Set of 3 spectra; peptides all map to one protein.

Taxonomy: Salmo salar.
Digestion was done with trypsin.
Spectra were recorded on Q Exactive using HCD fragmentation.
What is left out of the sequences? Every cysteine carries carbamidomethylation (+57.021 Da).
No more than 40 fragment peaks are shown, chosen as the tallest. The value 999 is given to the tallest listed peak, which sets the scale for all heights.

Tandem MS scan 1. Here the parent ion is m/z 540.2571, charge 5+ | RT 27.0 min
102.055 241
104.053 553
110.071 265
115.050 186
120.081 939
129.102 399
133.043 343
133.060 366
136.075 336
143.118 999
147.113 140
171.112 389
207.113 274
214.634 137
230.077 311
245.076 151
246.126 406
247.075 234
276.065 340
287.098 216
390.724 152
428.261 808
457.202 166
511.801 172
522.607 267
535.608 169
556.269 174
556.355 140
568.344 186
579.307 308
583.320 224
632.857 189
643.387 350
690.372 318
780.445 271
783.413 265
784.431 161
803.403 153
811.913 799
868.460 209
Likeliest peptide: AVNDGVMDCLGGEDEINKHSKPVGR (prob. 0.90)
Peak identities: a2+ = 143.118; y4+ = 428.261; y15++ = 811.913; imm M = 104.053; b2+ = 171.112; y6+ = 643.387; imm C(cam) = 133.043; int. DC = 276.065; y12++ = 690.372; int. ND = 230.077; y16+++ = 579.307; y7+ = 780.445; y14+++ = 522.607; imm H = 110.071; imm E = 102.055; int. MD = 247.075; int. NDG = 287.098; y16++ = 868.460; y11++ = 632.857; int. GG = 115.050; b6+ = 556.269; y9++ = 511.801; b5+ = 457.202; y15-NH3++ = 803.403; y7++ = 390.724; int. ED = 245.076; y5+ = 556.355; y4++ = 214.634

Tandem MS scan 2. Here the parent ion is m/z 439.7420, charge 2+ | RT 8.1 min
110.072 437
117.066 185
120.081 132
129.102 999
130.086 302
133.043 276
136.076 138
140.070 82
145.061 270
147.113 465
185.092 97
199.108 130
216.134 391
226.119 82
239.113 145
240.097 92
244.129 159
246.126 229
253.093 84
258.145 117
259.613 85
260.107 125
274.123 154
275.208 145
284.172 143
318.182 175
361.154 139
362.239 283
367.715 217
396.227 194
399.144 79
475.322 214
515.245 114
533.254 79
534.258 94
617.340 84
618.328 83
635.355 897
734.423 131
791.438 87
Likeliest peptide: SGVCLSKK (prob. 0.99)
Peak identities: y1-H2O+ = 129.102; y5+ = 635.355; y1+ = 147.113; a3+ = 216.134; y1-NH3+ = 130.086; y3+ = 362.239; imm C(cam) = 133.043; b2+ = 145.061; int. CL-CO = 246.126; y6++ = 367.715; y4+ = 475.322; y7++ = 396.227; a2+ = 117.066; y5++ = 318.182; b3+ = 244.129; int. CL = 274.123; y2+ = 275.208; int. CLS = 361.154; y6+ = 734.423; int. VC = 260.107; y7+ = 791.438; y5-H2O+ = 617.340; y5-NH3+ = 618.328; b3-H2O+ = 226.119

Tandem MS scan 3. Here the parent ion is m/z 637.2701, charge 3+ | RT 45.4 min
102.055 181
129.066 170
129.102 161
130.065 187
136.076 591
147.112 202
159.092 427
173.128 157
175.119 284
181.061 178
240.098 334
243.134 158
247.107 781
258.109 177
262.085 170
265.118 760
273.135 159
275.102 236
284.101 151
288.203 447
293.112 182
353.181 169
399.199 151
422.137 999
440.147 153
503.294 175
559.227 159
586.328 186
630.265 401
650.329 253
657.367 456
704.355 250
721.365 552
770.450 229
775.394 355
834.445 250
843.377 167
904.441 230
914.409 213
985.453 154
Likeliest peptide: EYNWNM[Oxidation]AAANVACHDK (prob. 0.99)
Peak identities: a2+ = 265.118; imm Y = 136.076; imm W = 159.092; y5+ = 630.265; b2-H2O+ = 275.102; y8+ = 914.409; y1+ = 147.112; b2+ = 293.112; a1+ = 102.055; y7+ = 843.377; y1-H2O+ = 129.102; y4+ = 559.227; y9+ = 985.453; y3+ = 399.199

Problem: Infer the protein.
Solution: LOW QUALITY PROTEIN: complement factor I (cfi, A0ABM3EF61).

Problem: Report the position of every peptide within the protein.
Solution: EYNWNMAAANVACHDK (231-246), SGVCLSKK (358-365), AVNDGVMDCLGGEDEINKHSKPVGR (366-390).

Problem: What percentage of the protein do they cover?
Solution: The peptides cover 49 of the 687 residues, i.e. 7%.